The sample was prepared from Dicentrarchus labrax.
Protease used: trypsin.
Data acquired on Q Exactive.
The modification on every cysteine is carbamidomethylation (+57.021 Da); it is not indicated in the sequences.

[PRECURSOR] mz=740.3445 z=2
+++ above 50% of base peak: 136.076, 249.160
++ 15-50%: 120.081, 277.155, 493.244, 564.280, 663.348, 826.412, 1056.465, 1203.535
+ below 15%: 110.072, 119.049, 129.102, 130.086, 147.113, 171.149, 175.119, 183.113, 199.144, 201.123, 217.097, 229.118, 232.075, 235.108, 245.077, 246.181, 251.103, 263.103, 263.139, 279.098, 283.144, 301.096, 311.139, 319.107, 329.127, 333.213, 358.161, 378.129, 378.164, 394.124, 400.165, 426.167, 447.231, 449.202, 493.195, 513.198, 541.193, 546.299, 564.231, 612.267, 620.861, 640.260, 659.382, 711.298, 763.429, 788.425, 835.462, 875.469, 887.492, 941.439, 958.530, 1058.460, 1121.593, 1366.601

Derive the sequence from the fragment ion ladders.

Charge 2+ and m/z 740.3445 put the neutral mass of the precursor at 1478.674 Da.

y ladder as read from the C-terminus, with water plus a proton (19.018) as the base:
y1 147.113: +128.095 = K
y2 246.181: +99.068 = V
y3 333.213: +87.032 = S
y4 493.244: +160.031 = C(+57.02)
y5 564.280: +71.036 = A
y6 663.348: +99.068 = V
y7 826.412: +163.064 = Y
y8 941.439: +115.027 = D
y9 1056.465: +115.026 = D
y10 1203.535: +147.070 = F
y11 1366.601: +163.066 = Y
Whole peptide (MH+) minus the last y ion: 113.08 = L/I

Peptide: IYFDDYVACSVK | calculated mass: 1478.675 Da. Caveat: nothing in these steps tells L from I.

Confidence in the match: 99%
Interpreted peaks: 147.113 -> y1, 246.181 -> y2, 333.213 -> y3, 493.244 -> y4, 564.280 -> y5, 663.348 -> y6, 826.412 -> y7, 941.439 -> y8, 1056.465 -> y9, 1203.535 -> y10, 1366.601 -> y11, 277.155 -> b2, 129.102 -> y1-H2O, 130.086 -> y1-NH3, 249.160 -> a2, 232.075 -> int. AC, 235.108 -> int. FD-CO, 251.103 -> int. DY-CO, 263.103 -> int. FD, 263.139 -> int. YV, 279.098 -> int. DY, 283.144 -> int. YF-CO, 301.096 -> int. ACS-H2O, 311.139 -> int. YF, 319.107 -> int. ACS, 378.129 -> int. FDD, 378.164 -> int. DYV, 394.124 -> int. DDY, 426.167 -> int. YFD, 449.202 -> int. DYVA, 493.195 -> int. DDYV, 541.193 -> int. YFDD, 120.081 -> immonium F, 136.076 -> immonium Y